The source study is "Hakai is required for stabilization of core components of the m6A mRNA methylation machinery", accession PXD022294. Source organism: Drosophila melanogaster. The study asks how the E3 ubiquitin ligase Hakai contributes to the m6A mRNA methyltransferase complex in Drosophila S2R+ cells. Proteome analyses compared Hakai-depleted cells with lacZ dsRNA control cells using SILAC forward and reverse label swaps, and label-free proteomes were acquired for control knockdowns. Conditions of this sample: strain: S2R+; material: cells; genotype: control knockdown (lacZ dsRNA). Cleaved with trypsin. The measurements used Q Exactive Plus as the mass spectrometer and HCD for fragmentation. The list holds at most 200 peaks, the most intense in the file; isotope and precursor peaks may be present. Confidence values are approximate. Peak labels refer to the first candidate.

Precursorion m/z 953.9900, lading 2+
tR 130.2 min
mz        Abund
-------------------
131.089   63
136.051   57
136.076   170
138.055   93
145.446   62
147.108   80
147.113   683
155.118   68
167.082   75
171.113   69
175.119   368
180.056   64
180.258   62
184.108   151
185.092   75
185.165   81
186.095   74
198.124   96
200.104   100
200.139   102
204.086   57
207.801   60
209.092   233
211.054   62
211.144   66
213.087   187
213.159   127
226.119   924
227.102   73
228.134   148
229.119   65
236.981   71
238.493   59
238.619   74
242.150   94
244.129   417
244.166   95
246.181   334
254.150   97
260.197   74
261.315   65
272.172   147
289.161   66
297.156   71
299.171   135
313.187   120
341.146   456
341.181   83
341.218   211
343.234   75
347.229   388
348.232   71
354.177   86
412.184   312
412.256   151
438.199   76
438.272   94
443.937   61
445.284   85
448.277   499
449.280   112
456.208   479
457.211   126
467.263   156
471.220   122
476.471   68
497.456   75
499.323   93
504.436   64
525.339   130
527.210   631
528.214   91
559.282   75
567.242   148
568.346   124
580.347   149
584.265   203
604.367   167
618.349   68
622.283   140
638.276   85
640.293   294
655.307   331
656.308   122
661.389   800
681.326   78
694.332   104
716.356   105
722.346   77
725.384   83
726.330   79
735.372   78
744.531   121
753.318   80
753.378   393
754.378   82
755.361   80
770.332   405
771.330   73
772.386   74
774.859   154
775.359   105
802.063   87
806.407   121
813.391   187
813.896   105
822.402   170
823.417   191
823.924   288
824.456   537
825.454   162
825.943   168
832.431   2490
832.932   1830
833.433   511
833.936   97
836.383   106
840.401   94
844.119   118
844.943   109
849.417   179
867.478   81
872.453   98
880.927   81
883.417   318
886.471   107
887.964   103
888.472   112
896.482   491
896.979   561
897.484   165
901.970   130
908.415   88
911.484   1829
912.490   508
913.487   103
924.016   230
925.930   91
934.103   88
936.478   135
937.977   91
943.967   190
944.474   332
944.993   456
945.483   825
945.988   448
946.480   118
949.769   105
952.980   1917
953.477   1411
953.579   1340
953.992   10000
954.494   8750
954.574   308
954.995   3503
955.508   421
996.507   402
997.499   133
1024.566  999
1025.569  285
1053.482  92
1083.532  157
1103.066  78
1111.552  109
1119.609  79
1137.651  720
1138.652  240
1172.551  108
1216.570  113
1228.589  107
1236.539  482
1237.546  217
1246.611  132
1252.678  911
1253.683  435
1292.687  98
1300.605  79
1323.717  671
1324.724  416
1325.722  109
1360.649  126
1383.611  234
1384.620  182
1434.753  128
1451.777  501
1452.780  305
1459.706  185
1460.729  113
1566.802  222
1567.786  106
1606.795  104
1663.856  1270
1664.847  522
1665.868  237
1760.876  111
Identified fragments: 147.113: y1+ +K; 246.181: y2+ +V; 347.229: y3+ +T; 448.277: y4+ +T; 604.367: y6+ +GV; 661.389: y7+ +G; 824.456: y8+ +Y; 911.484: y9+ +S; 1024.566: y10+ +L; 1137.651: y11+ +L; 1252.678: y12+ +D; 1323.717: y13+ +A; 1451.777: y14+ +Q; 1566.802: y15+ +D; 1663.856: y16+ +P; 832.431: y16++; 896.482: y17++ +K; 244.129: b2+ +DK; 341.181: b3+ +P; 456.208: b4+ +D; 584.265: b5+ +Q; 655.307: b6+ +A; 770.332: b7+ +D; 883.417: b8+ +L; 996.507: b9+ +L; 1083.532: b10+ +S; 1360.649: b13+ +YGG; 1459.706: b14+ +V; 1760.876: b17+ +TTV; 1434.753: y14-NH3+; 823.924: y16-NH3++; 887.964: y17-NH3++; 226.119: b2-H2O+; 227.102: b2-NH3+; 438.199: b4-H2O+; 567.242: b5-NH3+; 638.276: b6-NH3+; 1228.589: b11-H2O+; 822.402: b16-H2O++; 313.187: a3+; 944.993: precursor-H2O++; 945.483: precursor-NH3++; 953.992: precursor++; 185.092: int(PD-CO); 200.104: int(QA); 213.087: int(PD); 229.119: int(DL); 341.146: int(PDQ); 412.184: int(PDQA); 527.210: int(PDQAD); 640.293: int(PDQADL); 136.076: Imm-Y; 348.232: y3+ 13C; 449.280: y4+ 13C; 457.211: b4+ 13C; 528.214: int(PDQAD) 13C; 656.308: b6+ 13C; 771.330: b7+ 13C; 825.454: y8+ 13C; 832.932: y16++ 13C; 833.433: y16++ 13C2; 833.936: y16++ 13C3; 888.472: y17-NH3++ 13C; 896.979: y17++ 13C; 897.484: y17++ 13C2; 912.490: y9+ 13C; 913.487: y9+ 13C2; 945.988: precursor-NH3++ 13C; 954.494: precursor++ 13C; 954.995: precursor++ 13C2; 1025.569: y10+ 13C; 1138.652: y11+ 13C; 1253.683: y12+ 13C; 1324.724: y13+ 13C; 1325.722: y13+ 13C2; 1452.780: y14+ 13C; 1664.847: y16+ 13C
Peptide matches:
#1 DKPDQADLLSYGGVTTVK (99%)
PTMs: none
Precursor mass error: -1.5 ppm
Bond coverage: 17 of 17
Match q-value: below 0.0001
Protein match: RE39339p (Pdpr, Q8MQN6)
Protein positions: 911-928
Residues whose order the peaks leave open: none